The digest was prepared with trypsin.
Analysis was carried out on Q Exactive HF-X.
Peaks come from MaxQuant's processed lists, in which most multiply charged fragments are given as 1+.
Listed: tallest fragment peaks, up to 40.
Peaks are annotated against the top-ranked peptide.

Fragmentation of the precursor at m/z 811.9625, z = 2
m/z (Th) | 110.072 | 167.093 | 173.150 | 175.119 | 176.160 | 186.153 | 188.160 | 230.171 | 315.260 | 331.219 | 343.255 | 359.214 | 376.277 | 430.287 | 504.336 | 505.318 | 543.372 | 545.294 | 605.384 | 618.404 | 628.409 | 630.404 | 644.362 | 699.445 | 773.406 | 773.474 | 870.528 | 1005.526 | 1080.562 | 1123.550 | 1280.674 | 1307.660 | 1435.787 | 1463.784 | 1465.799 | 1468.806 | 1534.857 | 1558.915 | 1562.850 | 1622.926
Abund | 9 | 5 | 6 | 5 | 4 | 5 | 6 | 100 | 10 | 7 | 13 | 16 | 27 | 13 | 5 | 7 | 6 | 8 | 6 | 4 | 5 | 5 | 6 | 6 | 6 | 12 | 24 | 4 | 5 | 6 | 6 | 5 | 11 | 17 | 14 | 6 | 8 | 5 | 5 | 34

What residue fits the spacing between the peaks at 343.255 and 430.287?
The match is serine (S): gap 87.032, residue mass 87.032.

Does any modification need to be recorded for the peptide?
Yes. The peptide carries the following: a TMT 6/10/11-plex tag on the N-terminus, carbamidomethylation on C7 and a TMT 6/10/11-plex tag on K10.

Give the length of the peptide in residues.
10 residues long.

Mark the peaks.
| m/z | ion |
|---|---|
| 376.277 | y(1) +K(+229.16) |
| 505.318 | y(2) +E |
| 618.404 | y(3) +I |
| 1080.562 | y(7) |
| 1280.674 | y(9) +SL |
| 343.255 | b(1) +(+229.16)-L |
| 430.287 | b(2) +S |
| 543.372 | b(3) +L |
| 630.404 | b(4) +S |
| 1005.526 | b(7) +TNC(+57.02) |
| 315.260 | a(1) |
| 1622.926 | parent |
| 230.171 | tag ion |

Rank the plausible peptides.
(+229.16)-LSLSTNC(+57.02)IEK(+229.16)
Posterior probability: 99%
Competing matches: nothing close